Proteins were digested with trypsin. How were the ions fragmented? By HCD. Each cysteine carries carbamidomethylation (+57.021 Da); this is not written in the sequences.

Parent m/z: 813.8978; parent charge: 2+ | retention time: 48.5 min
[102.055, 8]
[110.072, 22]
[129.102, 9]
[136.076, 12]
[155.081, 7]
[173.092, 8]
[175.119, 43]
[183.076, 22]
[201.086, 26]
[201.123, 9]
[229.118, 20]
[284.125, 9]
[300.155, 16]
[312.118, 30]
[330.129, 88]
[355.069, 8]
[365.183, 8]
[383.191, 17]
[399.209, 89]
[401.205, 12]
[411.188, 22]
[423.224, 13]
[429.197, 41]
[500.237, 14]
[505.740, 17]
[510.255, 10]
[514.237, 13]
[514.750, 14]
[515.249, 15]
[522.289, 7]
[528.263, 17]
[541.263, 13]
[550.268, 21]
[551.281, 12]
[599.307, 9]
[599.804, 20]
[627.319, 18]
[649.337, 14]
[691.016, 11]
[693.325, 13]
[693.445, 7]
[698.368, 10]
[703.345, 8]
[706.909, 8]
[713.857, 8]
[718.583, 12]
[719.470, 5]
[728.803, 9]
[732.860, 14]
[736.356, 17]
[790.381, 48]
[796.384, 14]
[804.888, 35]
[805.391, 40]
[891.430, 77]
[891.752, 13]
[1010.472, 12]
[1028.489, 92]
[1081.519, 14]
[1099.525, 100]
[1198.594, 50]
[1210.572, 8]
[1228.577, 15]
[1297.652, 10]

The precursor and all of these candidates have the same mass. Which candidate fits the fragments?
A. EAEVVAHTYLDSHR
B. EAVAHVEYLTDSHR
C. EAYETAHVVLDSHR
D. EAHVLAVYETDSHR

The answer is EAEVVAHTYLDSHR, option A. b and y ion matches: 22 for A, 9 for B, 7 for C and 6 for D.

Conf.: 99%
Fragment ions: y1 175.12, y3 399.21, y4 514.24, y5 627.32, y6 790.38, y7 891.43, y8 1028.49, y8 2+ 514.75, y9 1099.53, y9 2+ 550.27, y10 1198.59, y10 2+ 599.80, y11 1297.65, y11 2+ 649.34, y12 2+ 713.86, b2 201.09, b3 330.13, b4 429.20, b5 528.26, b6 599.31, b7 736.36, b11 1228.58, y8-H2O 1010.47, y8-H2O 2+ 505.74, y9-H2O 1081.52, y9-H2O 2+ 541.26, b2-H2O 183.08, b3-H2O 312.12, b4-H2O 411.19, b5-H2O 510.26, b11-H2O 1210.57, a1 102.06, a2 173.09, a4 401.21, precursor-H2O 2+ 804.89, precursor-NH3 2+ 805.39, EV-CO internal 201.12, EV internal 229.12, AEV internal 300.16, immonium H 110.07, immonium Y 136.08, y8 2+ 13C 515.25